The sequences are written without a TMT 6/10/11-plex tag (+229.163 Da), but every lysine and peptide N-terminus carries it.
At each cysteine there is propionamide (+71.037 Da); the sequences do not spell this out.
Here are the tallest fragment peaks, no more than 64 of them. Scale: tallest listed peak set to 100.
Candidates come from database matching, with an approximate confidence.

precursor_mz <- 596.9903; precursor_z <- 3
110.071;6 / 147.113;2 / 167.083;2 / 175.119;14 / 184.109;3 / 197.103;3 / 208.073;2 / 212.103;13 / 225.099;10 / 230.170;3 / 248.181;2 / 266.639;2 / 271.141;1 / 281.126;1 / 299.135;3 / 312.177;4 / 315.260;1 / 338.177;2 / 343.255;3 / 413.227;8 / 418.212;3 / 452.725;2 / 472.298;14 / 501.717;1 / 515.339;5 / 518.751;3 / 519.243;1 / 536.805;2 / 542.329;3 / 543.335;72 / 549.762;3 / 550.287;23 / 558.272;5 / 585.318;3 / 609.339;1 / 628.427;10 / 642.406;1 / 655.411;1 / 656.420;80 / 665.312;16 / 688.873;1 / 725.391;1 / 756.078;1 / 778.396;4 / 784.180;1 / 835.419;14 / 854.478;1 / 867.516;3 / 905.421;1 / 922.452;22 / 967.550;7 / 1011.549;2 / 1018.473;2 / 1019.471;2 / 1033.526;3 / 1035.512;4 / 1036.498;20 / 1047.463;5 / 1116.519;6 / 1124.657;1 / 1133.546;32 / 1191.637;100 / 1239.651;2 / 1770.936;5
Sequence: LEAIPNSGLDHTHR (0.99)
Modifications: only the fixed ones | Molecular formula: C74[13C]4H126N23[15N]O24 | Theoretical neutral mass: 1787.9481 Da | Matched intensity: 70% | Bonds covered: 13 of 13 | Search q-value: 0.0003 | Protein match: Choline transporter-like protein 1 (Slc44a1, Q6X893) | Residues: 75-88 | Protein's organism: Mus musculus | Observed mass: 1787.949 Da | Order taken from the database: none
Peak annotations:
656.420 → b4
543.335 → b3
1133.546 → y10
550.287 → y4
922.452 → y8
1036.498 → y9
665.312 → y5
835.419 → y7
472.298 → b2
175.119 → y1
212.103 → internal-PN
628.427 → a4
413.227 → y3
1116.519 → y10-17
110.071 → immonium H
558.272 → y10-18^2
515.339 → a3
778.396 → y6
312.177 → y2
518.751 → y9^2
299.135 → internal-PNS
418.212 → y7^2
867.516 → b6
343.255 → b1
230.170 → cleaved tag
184.109 → internal-PN-28
1019.471 → y9-17
452.725 → y8-18^2
266.639 → y4-18^2
281.126 → internal-PNS-18
905.421 → y8-17
688.873 → b11^2
1124.657 → b9
315.260 → a1

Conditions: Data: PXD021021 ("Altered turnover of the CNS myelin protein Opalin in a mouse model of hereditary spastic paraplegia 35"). organism=Mus musculus. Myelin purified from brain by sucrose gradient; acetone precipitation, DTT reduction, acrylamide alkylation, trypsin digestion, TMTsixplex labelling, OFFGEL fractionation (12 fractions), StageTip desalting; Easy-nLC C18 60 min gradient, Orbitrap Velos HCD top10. Experimental condition: material: brain myelin; mixed conditions: wild type and FA2H knockout at 6, 13 and 17 months. Digestion protease: trypsin. The mass spectrometer was LTQ Orbitrap Velos. The peak lists were processed by MaxQuant, which moves fragments of known charge to their 1+ m/z.